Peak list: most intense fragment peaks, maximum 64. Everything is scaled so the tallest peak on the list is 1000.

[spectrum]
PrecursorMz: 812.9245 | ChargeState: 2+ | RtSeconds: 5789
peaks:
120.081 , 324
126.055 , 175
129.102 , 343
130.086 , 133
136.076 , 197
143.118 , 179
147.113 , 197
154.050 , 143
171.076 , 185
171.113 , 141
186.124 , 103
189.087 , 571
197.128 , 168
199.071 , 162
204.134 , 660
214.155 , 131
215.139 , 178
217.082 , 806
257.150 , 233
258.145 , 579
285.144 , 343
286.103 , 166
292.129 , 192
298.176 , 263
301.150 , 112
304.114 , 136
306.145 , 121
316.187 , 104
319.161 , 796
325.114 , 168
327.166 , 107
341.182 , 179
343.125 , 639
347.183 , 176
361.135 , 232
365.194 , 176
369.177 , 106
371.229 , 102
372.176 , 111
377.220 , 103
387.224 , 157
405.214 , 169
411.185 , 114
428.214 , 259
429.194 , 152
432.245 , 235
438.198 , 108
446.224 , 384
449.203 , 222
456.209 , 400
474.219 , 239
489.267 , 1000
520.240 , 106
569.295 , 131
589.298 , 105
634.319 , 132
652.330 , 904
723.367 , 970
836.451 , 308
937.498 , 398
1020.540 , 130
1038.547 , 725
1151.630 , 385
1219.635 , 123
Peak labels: {"y1 +K": 147.113, "y2 +G": 204.134, "y3 +D": 319.161, "y4 +I": 432.245, "y5 +G": 489.267, "y6 +Y": 652.330, "y7 +A": 723.367, "y8 +I": 836.451, "y9 +T": 937.498, "y10 +T": 1038.547, "y11 +L": 1151.630, "b2 +SE": 217.082, "b3 +S": 304.114, "b4 +G": 361.135, "b5 +L": 474.219, "y1-H2O": 129.102, "y1-NH3": 130.086, "y2-H2O": 186.124, "y3-H2O": 301.150, "y6-H2O": 634.319, "y10-H2O": 1020.540, "b2-H2O": 199.071, "b3-H2O": 286.103, "b4-H2O": 343.125, "b5-H2O": 456.209, "b6-H2O": 569.295, "a2": 189.087, "a5": 446.224, "int. GL-CO": 143.118, "int. GL": 171.113, "int. LT-H2O": 197.128, "int. LT": 215.139, "int. SGL": 258.145, "int. AYG": 292.129, "int. LTT-H2O": 298.176, "int. LTT": 316.187, "int. SGLL": 371.229, "int. TTIA": 387.224, "int. IAYG": 405.214, "int. YGID": 449.203, "Y immonium": 136.076}
Possible identities:
#1 SESGLLTTIAYGIDGK (98%)
Mods: none | Chemical formula: C71H117N17O26 | Precursor error: -0.7 ppm | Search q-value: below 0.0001 | Neutral mass: 1623.834 Da

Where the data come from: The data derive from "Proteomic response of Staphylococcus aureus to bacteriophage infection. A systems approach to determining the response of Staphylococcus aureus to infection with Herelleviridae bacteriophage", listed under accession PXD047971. This sample is of Staphylococcus aureus origin. Protease used: trypsin. Measurements were performed with Q Exactive HF as the instrument.